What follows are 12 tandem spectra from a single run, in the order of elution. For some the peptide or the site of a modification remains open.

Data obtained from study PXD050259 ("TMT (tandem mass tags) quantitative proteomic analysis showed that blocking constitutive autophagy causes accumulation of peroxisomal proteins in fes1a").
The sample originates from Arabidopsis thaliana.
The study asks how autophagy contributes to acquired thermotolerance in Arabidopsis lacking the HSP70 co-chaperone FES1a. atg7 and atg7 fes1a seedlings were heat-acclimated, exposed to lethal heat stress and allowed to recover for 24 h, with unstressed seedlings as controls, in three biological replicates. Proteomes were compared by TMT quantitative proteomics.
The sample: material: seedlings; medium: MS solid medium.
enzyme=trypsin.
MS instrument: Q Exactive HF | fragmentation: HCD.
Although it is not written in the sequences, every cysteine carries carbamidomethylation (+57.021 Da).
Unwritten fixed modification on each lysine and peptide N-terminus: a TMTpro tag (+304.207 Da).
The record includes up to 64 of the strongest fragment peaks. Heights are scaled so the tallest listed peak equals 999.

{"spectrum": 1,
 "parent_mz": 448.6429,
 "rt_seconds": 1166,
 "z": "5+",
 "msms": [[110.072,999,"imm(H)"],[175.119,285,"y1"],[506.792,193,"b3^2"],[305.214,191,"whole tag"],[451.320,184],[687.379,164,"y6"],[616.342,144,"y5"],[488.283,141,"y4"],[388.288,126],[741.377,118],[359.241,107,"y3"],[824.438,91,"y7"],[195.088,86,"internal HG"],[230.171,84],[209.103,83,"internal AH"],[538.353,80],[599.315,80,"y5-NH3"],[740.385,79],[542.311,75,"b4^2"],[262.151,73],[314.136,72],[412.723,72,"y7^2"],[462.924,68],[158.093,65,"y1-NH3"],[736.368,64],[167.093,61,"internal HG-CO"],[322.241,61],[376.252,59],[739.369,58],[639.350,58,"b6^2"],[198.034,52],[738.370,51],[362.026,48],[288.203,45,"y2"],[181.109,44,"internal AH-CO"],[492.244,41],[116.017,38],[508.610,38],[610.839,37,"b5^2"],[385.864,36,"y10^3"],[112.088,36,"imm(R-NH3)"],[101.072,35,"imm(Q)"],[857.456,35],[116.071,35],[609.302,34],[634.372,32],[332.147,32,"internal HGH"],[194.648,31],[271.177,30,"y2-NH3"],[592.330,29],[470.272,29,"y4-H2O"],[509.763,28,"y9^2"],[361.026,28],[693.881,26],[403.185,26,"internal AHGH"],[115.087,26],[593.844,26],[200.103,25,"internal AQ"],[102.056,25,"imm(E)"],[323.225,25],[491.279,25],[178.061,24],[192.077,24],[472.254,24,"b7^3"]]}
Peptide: CKDAHGHHAQEALR as its M+1 isotope
Match probability: 99%
Formula: C82[13C]14H154N28[15N]4O27S; Observed mass: 2238.178 Da (M+1 peak)

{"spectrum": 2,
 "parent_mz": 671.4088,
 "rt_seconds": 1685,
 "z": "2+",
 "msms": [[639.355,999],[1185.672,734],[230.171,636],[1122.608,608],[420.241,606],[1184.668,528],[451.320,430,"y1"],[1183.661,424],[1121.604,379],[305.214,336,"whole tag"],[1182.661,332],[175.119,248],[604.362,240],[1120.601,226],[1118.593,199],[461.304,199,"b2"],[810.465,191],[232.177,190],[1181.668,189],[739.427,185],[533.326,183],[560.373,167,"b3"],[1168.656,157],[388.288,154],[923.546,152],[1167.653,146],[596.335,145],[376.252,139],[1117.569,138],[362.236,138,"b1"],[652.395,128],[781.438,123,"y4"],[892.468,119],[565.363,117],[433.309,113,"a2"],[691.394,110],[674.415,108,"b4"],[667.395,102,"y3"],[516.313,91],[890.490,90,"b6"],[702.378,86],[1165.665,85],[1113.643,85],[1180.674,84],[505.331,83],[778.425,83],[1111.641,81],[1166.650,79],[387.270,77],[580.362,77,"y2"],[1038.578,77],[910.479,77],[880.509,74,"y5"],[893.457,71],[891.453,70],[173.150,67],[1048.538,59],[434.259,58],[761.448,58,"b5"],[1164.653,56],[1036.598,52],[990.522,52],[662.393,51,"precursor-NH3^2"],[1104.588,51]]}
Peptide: GVVNSEK as its M+1 isotope
Match probability: 90%
Formula: C46[13C]14H103N11[15N]4O18; Observed mass: 1340.803 Da (M+1 peak)

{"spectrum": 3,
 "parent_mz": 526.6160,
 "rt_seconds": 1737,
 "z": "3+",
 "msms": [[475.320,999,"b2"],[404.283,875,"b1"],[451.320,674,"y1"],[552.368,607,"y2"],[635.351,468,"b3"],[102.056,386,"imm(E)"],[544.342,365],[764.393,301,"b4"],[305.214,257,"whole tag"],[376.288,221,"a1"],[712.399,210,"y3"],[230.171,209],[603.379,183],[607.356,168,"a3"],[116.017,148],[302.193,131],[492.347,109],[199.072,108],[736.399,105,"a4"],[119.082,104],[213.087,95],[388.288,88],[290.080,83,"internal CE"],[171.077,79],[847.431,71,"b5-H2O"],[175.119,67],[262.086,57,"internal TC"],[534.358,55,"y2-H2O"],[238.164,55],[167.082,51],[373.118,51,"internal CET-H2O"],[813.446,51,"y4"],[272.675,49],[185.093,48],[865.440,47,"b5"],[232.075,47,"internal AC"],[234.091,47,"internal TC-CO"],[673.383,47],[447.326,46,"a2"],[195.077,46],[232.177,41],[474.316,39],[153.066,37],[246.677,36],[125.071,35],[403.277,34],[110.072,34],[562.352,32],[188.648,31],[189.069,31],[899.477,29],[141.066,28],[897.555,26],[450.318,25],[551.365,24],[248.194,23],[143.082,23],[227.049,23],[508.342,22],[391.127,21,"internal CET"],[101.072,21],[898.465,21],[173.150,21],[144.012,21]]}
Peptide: VACETCTK as its M+1 isotope
Match probability: 99%
Formula: C53[13C]14H115N13[15N]4O21S2; Observed mass: 1576.826 Da (M+1 peak)

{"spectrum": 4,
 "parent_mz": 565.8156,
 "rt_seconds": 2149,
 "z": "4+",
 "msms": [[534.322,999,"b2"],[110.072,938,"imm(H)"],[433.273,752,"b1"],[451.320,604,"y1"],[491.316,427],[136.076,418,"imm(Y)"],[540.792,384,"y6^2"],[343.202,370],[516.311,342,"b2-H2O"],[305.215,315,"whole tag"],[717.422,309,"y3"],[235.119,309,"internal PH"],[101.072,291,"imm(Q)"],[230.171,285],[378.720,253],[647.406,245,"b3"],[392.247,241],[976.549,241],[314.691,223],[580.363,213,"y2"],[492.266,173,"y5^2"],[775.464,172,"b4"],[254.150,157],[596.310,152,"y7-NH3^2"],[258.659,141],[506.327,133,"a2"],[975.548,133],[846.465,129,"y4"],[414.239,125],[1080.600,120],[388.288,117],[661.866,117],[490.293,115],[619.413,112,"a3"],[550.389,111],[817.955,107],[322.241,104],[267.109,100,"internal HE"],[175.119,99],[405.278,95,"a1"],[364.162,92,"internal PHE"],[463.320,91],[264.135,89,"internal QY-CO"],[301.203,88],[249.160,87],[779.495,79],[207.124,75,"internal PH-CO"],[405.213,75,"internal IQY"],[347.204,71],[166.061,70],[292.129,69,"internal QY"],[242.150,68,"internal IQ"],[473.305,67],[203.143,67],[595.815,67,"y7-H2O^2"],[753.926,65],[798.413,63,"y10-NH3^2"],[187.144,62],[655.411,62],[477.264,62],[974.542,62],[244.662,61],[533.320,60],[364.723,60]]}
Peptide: QTIQYIQPHEHEK as its M+1 isotope
Match probability: 98%
Formula: C89[13C]14H161N23[15N]4O29; Observed mass: 2259.233 Da (M+1 peak)

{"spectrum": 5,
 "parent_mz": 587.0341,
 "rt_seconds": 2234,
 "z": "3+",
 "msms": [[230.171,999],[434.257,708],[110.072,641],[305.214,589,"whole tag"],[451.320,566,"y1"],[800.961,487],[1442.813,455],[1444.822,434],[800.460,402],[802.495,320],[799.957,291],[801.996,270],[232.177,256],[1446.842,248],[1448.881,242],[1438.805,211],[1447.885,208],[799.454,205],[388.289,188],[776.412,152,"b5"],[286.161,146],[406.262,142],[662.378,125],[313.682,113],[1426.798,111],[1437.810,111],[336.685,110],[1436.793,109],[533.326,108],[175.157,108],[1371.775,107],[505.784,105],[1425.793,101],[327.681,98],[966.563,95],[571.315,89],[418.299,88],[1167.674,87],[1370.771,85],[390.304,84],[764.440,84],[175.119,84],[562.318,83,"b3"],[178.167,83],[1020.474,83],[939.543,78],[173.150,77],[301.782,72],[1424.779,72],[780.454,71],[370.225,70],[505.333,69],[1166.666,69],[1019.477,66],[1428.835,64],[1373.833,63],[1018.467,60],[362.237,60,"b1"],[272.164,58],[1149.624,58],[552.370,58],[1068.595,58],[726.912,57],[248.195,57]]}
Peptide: GAEVDVKK as its M+1 isotope
Match probability: 45%
Observed mass: 1758.080 Da (M+1 peak)

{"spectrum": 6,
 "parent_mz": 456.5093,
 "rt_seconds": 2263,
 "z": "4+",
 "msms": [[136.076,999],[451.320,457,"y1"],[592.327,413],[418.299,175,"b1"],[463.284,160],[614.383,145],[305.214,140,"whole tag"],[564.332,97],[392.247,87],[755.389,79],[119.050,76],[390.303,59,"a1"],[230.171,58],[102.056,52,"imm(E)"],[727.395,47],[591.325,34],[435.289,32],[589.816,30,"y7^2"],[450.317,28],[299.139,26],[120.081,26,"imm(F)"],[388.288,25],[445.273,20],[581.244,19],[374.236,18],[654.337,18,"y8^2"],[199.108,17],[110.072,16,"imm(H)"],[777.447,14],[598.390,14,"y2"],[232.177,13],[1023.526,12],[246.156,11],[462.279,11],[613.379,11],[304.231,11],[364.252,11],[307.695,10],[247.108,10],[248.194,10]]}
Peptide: LPEGHRDDFK as its M+1 isotope
Match probability: 99%
Formula: C69[13C]14H130N18[15N]4O23; Observed mass: 1822.008 Da (M+1 peak)

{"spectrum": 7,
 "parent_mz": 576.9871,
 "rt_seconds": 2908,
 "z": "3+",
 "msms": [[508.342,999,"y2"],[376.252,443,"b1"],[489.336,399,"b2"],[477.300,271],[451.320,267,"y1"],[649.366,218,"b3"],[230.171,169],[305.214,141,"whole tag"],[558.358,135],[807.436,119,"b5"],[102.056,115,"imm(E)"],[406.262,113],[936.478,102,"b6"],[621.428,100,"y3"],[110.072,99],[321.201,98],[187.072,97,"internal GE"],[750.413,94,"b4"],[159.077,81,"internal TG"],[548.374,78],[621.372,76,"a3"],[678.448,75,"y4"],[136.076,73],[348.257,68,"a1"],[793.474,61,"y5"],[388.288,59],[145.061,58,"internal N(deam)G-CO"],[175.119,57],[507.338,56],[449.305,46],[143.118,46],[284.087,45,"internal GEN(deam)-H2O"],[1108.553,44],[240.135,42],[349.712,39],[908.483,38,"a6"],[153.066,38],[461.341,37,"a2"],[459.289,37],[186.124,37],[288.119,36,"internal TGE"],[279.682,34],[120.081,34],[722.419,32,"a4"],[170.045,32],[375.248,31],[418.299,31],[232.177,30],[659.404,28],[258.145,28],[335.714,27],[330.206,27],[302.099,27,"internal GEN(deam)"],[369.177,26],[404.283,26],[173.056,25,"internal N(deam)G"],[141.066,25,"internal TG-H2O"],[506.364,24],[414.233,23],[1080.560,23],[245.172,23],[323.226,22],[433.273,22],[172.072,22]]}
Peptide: ALCTGEN(deam)GIGK
Match probability: 90%
Formula: C61[13C]14H127N15[15N]4O24S; Protein match: Peptidyl-prolyl cis-trans isomerase CYP19-3 (CYP19-3, Q38867); Position in protein: 38-48; Taxon: Arabidopsis thaliana; Observed mass: 1727.939 Da

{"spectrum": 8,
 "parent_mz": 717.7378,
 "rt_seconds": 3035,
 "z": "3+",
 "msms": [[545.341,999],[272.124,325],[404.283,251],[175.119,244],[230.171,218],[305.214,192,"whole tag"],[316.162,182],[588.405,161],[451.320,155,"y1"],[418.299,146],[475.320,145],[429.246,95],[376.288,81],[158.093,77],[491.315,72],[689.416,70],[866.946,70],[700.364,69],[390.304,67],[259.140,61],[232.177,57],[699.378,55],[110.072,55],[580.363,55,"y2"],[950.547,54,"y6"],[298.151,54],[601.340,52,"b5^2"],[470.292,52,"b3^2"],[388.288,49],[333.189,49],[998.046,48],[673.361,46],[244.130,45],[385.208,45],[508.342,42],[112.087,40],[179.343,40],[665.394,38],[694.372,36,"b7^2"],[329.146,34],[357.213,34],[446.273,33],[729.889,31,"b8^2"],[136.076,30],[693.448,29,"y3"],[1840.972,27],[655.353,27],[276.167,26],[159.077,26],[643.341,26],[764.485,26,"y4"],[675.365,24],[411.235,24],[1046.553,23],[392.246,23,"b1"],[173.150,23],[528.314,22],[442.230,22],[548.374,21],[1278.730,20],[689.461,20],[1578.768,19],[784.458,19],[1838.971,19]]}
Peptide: SKDFDGEALEK
Match probability: 90%
Formula: C77[13C]21H158N16[15N]6O30; Observed mass: 2150.192 Da

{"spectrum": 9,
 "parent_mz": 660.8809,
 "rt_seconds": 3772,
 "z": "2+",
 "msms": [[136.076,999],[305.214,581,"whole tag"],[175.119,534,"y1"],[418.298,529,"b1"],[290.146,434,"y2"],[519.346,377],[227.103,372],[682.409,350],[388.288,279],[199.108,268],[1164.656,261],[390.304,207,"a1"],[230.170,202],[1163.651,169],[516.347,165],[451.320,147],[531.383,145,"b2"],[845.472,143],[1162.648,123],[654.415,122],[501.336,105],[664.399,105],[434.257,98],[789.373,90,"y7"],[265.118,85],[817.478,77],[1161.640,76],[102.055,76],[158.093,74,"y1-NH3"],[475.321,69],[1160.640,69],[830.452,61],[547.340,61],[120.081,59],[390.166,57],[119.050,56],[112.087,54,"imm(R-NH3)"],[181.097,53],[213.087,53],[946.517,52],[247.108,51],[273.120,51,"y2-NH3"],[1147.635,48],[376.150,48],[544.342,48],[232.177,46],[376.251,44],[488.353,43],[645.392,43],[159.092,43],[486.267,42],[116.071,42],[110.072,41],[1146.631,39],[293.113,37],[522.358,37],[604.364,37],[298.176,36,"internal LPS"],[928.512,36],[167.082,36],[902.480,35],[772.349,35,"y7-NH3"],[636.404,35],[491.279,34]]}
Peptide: ILPSLSDDR as its M+1 isotope
Match probability: 98%
Formula: C51[13C]7H99N13[15N]2O19; Protein match: Serine/threonine-protein kinase VIK (VIK, Q9XI87); Position in protein: 191-199; Taxon: Arabidopsis thaliana; Observed mass: 1319.747 Da (M+1 peak)

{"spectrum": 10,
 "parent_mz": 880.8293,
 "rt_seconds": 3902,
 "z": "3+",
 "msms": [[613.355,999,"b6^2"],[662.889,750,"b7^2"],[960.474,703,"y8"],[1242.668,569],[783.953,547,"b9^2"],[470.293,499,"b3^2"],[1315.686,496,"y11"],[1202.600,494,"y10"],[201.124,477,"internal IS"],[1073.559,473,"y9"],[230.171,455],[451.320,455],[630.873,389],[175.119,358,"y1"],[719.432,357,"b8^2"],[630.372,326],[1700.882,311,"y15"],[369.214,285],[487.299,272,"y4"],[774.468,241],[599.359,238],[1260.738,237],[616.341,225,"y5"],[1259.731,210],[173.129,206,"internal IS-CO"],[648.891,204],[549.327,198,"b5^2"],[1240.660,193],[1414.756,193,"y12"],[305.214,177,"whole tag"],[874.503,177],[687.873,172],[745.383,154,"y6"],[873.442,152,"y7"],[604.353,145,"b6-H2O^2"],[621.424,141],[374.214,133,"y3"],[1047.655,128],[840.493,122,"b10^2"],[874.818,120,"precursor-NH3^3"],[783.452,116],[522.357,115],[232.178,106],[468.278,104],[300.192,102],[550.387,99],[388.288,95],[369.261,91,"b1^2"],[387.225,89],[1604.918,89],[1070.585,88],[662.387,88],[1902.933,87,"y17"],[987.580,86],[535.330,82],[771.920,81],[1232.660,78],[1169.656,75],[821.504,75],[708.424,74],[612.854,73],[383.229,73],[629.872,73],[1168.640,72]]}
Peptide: KSDGTQVLEISQEELAQR as its M+1 isotope
Match probability: 90%
Formula: C100[13C]14H193N27[15N]4O39; Observed mass: 2639.466 Da (M+1 peak)

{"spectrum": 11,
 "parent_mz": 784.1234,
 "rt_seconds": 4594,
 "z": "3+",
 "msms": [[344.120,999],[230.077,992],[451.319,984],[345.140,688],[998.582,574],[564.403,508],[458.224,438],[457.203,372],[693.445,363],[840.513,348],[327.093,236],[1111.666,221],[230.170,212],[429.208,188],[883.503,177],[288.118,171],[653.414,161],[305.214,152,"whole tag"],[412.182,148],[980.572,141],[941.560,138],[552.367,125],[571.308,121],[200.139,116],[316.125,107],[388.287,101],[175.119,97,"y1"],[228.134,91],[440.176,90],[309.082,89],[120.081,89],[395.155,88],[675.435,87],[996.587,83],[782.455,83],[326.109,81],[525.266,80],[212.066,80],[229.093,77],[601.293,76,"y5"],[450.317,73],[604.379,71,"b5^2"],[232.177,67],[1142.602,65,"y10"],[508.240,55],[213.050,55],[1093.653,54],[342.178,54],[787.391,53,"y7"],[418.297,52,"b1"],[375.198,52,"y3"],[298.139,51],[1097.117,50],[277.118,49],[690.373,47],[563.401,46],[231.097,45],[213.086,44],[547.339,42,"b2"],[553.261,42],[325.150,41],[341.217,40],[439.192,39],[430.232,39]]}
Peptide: IELKDIIESVPEAER as its M+1 isotope
Match probability: 65%
Observed mass: 2349.348 Da (M+1 peak)

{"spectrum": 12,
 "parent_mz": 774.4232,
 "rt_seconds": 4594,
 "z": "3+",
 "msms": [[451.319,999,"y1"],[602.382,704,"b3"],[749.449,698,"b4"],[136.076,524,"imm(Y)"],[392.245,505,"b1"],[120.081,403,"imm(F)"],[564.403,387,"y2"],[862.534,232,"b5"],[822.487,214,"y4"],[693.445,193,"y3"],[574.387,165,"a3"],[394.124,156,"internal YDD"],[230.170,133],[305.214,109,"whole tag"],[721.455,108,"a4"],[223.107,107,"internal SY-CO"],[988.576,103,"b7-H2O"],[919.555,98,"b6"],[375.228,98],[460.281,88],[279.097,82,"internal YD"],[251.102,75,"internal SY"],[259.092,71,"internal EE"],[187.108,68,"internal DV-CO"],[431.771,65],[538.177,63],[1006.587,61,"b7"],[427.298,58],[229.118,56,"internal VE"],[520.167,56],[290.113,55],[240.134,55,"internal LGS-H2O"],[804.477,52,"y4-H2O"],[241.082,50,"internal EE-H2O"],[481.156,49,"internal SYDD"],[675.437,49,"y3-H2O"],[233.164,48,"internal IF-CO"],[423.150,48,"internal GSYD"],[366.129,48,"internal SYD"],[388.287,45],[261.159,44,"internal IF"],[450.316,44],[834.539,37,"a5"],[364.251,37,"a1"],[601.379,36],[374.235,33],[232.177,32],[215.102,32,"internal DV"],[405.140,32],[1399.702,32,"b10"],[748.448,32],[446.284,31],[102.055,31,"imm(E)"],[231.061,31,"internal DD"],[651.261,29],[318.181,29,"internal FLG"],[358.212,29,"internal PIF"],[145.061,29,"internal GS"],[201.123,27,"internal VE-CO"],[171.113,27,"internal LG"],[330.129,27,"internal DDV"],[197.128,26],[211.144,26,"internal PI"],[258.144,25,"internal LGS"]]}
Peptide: SPIFLGSYDDVEEIK as its M+1 isotope
Match probability: 99%
Formula: C94[13C]14H168N18[15N]4O33; Observed mass: 2320.248 Da (M+1 peak)